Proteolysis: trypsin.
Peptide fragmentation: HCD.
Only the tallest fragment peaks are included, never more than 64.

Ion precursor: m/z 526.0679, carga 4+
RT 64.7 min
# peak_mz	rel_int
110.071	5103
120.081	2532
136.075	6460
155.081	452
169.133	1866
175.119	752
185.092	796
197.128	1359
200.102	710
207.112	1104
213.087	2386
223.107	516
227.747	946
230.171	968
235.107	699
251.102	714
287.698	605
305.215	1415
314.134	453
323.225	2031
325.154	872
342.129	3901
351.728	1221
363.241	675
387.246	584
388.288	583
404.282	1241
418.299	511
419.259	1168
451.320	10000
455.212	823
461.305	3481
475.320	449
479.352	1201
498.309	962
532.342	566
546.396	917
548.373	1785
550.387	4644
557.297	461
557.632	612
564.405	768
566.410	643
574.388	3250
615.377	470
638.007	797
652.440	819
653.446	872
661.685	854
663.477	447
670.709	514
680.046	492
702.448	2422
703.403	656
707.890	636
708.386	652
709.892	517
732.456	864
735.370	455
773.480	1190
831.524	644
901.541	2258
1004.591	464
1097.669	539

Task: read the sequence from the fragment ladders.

The uncharged mass of the precursor at m/z 526.0679 (4+) is 2100.242 Da.

y ladder as read from the C-terminus, with water plus a proton (19.018) as the base:
y1 451.320: +432.302 = K(+304.21)
y2 550.387: +99.067 = V
y3 663.477: +113.090 = L/I
y? 1004.591: +341.114 = a gap of unknown composition
Intact peptide (MH+) less the final y ion: 1096.66 = a gap of unknown composition

b ions read from the N-terminal end; the starting point is a proton (1.007):
b1 404.282: +403.275 = V with the terminal +304.21
b2 461.305: +57.023 = G
b3 574.388: +113.083 = L/I
b4 702.448: +128.060 = Q
b5 773.480: +71.032 = A
b6 901.541: +128.061 = Q
b8 1097.669: +196.128 = a mass that would fit P + V

That gives [TMTpro]-VGLQAQ(196.128 Da)(341.114 Da)LVK[TMTpro]; these steps do not settle the rest. I and L are not distinguished.

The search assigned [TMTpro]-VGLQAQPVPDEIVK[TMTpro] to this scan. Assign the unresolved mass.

196.128 = PV (calculated 196.121)
341.114 = PDE (calculated 341.122)
Its calculated mass is 2100.244 Da, and the precursor gives 2100.242.

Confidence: 99%
Ion assignments: 305.215: tag ion | 342.129: internal-PDE | 404.282: b1 | 451.320: y1 | 455.212: internal-PDEI | 461.305: b2 | 546.396: a3 | 550.387: y2 | 574.388: b3 | 663.477: y3 | 702.448: b4 | 773.480: b5 | 901.541: b6 | 1004.591: y6 | 1097.669: b8